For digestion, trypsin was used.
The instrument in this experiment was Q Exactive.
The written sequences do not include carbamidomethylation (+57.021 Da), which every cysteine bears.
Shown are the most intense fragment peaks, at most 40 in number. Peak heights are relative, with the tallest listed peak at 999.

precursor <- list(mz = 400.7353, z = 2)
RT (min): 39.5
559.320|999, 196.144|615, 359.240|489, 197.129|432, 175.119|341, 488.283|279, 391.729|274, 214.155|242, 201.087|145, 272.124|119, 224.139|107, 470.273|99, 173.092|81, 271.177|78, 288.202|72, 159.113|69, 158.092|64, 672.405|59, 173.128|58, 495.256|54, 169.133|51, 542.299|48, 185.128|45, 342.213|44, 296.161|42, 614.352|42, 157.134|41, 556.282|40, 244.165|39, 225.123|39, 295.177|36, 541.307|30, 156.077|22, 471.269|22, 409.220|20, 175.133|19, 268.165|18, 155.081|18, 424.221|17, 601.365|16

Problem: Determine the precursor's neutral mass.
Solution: 799.456 Da, calculated as (m/z − 1.00728) × 2.

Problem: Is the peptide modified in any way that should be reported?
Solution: Modifications to report: none.

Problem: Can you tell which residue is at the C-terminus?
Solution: R = arginine.

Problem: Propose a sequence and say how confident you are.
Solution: QIAEAIR (confidence 0.98)

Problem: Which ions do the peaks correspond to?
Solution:
* 559.320 = y5
* 359.240 = y3
* 175.119 = y1
* 488.283 = y4
* 391.729 = precursor-H2O^2
* 214.155 = a2
* 201.087 = internal AE
* 272.124 = internal AEA
* 224.139 = b2-H2O
* 470.273 = y4-H2O
* 173.092 = internal AE-CO
* 271.177 = y2-NH3
* 288.202 = y2
* 158.092 = y1-NH3
* 672.405 = y6
* 495.256 = b5-H2O
* 542.299 = y5-NH3
* 185.128 = internal IA
* 342.213 = y3-NH3
* 296.161 = b3-NH3
* 157.134 = internal IA-CO
* 225.123 = b2-NH3
* 295.177 = b3-H2O
* 541.307 = y5-H2O
* 424.221 = b4-H2O